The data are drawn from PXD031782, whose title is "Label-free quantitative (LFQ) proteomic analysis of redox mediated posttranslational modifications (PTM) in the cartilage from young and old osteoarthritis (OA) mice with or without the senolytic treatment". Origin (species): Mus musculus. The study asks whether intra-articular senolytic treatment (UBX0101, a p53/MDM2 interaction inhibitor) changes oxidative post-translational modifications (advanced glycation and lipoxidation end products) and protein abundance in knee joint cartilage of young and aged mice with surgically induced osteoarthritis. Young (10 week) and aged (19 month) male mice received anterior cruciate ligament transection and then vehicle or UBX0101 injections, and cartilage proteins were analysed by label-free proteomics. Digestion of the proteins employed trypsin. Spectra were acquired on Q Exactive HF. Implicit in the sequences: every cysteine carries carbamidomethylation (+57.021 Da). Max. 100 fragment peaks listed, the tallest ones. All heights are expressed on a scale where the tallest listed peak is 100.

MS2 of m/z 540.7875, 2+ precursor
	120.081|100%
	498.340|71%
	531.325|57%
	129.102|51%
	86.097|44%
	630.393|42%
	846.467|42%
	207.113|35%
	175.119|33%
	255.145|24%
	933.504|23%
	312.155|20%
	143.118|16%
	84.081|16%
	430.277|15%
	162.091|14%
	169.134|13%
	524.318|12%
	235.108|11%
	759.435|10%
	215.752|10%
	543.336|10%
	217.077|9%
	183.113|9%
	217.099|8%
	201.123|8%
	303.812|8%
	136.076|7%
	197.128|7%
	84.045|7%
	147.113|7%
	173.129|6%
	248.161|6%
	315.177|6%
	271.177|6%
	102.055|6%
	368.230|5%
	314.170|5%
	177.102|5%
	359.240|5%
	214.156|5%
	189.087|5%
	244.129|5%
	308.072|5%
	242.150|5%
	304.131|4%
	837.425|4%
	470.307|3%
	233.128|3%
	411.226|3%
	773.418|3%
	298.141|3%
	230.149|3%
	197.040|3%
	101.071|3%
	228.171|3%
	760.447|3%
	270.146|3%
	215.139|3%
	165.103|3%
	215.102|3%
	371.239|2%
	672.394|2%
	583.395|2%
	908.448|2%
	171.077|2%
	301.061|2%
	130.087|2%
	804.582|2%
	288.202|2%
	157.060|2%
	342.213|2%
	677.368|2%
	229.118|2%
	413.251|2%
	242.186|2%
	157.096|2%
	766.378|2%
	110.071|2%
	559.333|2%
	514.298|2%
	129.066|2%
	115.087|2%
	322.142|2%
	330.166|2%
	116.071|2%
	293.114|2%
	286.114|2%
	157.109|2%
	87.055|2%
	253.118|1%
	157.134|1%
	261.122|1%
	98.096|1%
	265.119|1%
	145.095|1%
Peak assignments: {"y1+": 175.119, "y2+": 288.202, "y3+": 359.240, "y4+": 430.277, "y5+": 531.325, "y6+": 630.393, "y7+": 759.435, "y8+": 846.467, "y9+": 933.504, "b2+": 235.108, "b3+": 322.142, "y1-H2O+": 157.109, "y2-NH3+": 271.177, "y3-NH3+": 342.213, "y4-NH3+": 413.251, "y5-NH3+": 514.298, "b2-H2O+": 217.099, "b3-H2O+": 304.131, "a2+": 207.113, "int(VT-CO)": 173.129, "int(VT-H2O)": 183.113, "int(VT)": 201.123, "int(EV)": 229.118, "int(TAA)": 244.129, "int(EVT-H2O)": 312.155, "int(EVT)": 330.166, "E-H2O immonium": 84.045, "L/I immonium": 86.097, "E immonium": 102.055, "F immonium": 120.081}
Match: FSSEVTAALR [0.99]
Mods: none
Chemical formula: C47H77N13O16
Monoisotopic mass: 1079.5611 Da
Explained intensity: 55%
Cleavages seen: 9 of 9
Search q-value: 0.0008
Protein: Elongation factor 2 (Eef2, P58252)
Taxon: Mus musculus
Observed mass: 1079.560 Da